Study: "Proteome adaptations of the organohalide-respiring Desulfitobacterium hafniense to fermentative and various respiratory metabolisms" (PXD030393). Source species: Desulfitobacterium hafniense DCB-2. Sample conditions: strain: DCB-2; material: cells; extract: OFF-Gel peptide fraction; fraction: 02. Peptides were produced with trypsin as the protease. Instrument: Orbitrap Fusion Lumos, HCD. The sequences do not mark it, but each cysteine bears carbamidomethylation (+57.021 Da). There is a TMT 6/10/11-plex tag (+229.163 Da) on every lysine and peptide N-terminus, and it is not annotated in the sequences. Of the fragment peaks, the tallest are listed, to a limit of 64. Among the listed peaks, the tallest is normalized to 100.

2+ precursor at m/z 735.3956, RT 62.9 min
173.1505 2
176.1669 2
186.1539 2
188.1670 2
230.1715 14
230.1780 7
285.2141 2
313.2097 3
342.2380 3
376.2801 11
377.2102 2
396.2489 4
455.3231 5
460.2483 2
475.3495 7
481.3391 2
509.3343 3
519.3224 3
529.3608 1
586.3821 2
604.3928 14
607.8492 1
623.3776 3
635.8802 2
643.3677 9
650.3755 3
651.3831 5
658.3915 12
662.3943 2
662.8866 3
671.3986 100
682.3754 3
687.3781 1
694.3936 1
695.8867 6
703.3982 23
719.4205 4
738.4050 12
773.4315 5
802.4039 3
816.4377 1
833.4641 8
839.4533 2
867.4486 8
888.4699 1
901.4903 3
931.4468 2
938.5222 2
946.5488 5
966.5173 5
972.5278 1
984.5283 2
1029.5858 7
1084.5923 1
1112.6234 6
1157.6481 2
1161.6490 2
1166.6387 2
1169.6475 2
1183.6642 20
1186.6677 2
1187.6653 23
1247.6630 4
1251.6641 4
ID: M(+15.99)M(+15.99)INDEVK, 0.90
Monoisotopic mass: 1468.7671 Da | Error: +6.5 ppm | Explained intensity: 26% | Bond coverage: 7 of 7 | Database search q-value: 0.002 | Protein: Pyridoxamine 5'-phosphate oxidase-related FMN-binding (Dhaf_0013, B8FXX7) | Position in protein: 1-8 | Species: Desulfitobacterium hafniense | Order not shown by the fragments: none
Matched peaks:
- tag ion, 230.1715
- y(1), 376.2801
- b(1), 377.2102
- b(2)-CH4SO, 460.2483
- y(2), 475.3495
- y(3)-H2O, 586.3821
- y(3), 604.3928
- b(4)-CH4SO, 687.3781
- precursor-CH4SO 2+, 703.3982
- y(4), 719.4205
- b(5)-CH4SO, 802.4039
- y(5)-NH3, 816.4377
- y(5), 833.4641
- b(6)-CH4SO, 931.4468
- y(6), 946.5488
- y(7)-CH4SO, 1029.5858